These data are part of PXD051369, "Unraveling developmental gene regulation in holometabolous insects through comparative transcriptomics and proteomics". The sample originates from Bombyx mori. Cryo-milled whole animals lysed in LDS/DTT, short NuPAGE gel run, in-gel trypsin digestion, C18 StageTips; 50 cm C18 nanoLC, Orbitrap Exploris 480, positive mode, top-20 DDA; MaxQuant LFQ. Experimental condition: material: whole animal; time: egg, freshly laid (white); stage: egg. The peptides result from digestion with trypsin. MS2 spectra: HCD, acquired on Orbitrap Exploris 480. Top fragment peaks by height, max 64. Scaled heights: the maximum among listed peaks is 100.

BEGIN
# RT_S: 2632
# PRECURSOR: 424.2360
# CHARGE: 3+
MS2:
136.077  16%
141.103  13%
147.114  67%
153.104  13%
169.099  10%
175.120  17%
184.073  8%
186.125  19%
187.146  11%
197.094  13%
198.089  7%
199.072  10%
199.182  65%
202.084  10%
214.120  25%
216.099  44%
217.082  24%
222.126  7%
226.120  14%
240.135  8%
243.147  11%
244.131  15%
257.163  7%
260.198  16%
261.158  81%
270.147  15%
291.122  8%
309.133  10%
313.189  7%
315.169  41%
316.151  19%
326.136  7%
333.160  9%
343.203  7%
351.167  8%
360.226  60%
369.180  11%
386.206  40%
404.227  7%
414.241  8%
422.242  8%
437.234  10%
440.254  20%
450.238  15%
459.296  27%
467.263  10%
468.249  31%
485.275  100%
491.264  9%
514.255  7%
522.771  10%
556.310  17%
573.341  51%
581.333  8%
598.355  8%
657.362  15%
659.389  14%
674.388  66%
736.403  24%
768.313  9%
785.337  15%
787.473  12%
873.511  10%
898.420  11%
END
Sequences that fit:
#1 LIGNHYNQALK	99%
Mass error: +2.5 ppm; Share of listed intensity explained: 25%; Bond coverage: 7 of 10; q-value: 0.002
Marked peaks:
- y1, 147.114
- y2, 260.198
- y4, 459.296
- y5, 573.341
- y6, 736.403
- y7(2+), 437.234
- y9(2+), 522.771
- y5-NH3, 556.310
- y9-NH3(2+), 514.255
- a2, 199.182
- int. GNH, 309.133
- int. QAL, 313.189
- immonium Y, 136.077